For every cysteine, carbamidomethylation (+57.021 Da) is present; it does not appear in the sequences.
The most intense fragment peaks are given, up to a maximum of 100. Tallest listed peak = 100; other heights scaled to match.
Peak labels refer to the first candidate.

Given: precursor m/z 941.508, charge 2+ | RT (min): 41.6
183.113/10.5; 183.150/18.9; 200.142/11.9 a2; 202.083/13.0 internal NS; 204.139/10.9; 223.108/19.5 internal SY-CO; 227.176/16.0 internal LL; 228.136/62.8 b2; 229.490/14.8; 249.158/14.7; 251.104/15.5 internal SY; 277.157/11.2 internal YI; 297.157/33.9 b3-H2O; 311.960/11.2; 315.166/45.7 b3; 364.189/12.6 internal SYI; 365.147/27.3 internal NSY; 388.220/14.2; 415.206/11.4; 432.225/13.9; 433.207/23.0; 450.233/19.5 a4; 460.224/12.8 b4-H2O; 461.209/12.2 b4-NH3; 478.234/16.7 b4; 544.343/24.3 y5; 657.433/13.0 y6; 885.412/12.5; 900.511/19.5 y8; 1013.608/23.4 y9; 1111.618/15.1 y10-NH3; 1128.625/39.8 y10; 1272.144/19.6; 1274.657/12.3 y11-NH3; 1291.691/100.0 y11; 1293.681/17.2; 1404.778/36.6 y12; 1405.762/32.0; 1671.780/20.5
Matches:
- LNSYIYDINELNGLLK [0.99]
Formula: C86H136N20O27; Calculated mass: 1880.9884 Da; Bond coverage: 9 of 15; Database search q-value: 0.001; Measured neutral mass: 1881.001 Da; Order not fixed by the main ion series: L1-N2, N9-E10, N12-K16

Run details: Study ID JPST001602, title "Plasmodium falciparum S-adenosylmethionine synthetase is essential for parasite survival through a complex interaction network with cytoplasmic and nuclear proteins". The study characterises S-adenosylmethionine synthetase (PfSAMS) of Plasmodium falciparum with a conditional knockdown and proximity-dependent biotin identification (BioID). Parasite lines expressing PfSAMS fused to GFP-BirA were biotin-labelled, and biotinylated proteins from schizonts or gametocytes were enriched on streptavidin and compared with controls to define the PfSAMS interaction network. The sample: organism: Plasmodium falciparum; strain: NF54; extract: streptavidin pull-down of biotinylated proteins; method: nanoLC-MS/MS Orbitrap Exploris 480 DDA positive mode. The peptides come from proteins digested with trypsin. Precursors were fragmented using HCD.